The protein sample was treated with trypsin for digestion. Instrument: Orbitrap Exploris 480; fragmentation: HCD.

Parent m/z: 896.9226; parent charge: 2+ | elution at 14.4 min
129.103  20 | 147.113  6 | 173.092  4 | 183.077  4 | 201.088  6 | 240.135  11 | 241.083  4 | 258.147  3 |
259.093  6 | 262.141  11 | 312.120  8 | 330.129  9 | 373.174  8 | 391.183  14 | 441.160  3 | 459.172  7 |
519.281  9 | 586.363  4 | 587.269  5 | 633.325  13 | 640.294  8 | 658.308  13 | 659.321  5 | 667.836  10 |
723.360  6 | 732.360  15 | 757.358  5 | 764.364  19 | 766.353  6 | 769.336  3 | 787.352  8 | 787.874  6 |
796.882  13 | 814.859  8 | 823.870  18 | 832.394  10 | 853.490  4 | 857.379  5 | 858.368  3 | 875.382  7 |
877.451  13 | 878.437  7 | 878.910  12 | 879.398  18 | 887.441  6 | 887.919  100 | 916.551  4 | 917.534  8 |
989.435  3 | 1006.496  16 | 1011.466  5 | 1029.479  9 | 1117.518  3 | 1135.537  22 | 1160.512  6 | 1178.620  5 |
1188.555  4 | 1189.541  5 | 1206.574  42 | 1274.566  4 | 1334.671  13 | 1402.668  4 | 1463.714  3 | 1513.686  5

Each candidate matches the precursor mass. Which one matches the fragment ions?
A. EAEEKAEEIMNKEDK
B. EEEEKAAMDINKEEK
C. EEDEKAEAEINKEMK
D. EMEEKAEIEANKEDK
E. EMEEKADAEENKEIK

It's A: EAEEKAEEIMNKEDK. Matched b and y fragment ions: 28 for A, 6 for B, 4 for C, 11 for D and 3 for E.

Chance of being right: 99%
Assignments: y1-H2O 129.103 | y1 147.113 | a2 173.092 | b2-H2O 183.077 | b2 201.088 | internal EK-H2O 240.135 | internal EE-H2O 241.083 | internal EK 258.147 | internal EE 259.093 | y2 262.141 | b3-H2O 312.120 | b3 330.129 | y3-H2O 373.174 | y3 391.183 | b4-H2O 441.160 | b4 459.172 | y4 519.281 | b5 587.269 | y5 633.325 | b6-H2O 640.294 | b6 658.308 | y11-NH3 2+ 659.321 | y11 2+ 667.836 | y12-H2O 2+ 723.360 | y12 2+ 732.360 | y6 764.364 | b13 2+ 766.353 | b7-H2O 769.336 | b7 787.352 | y13-H2O 2+ 787.874 | y13 2+ 796.882 | b14-H2O 2+ 814.859 | b14 2+ 823.870 | y14 2+ 832.394 | y7 877.451 | prec-H2O 2+ 887.919 | y8 1006.496 | b9-H2O 1011.466 | b9 1029.479 | y9-H2O 1117.518 | y9 1135.537 | b10 1160.512 | y10-H2O 1188.555 | y10-NH3 1189.541 | y10 1206.574 | b11 1274.566 | y11 1334.671 | b12 1402.668 | y12 1463.714 | b13-H2O 1513.686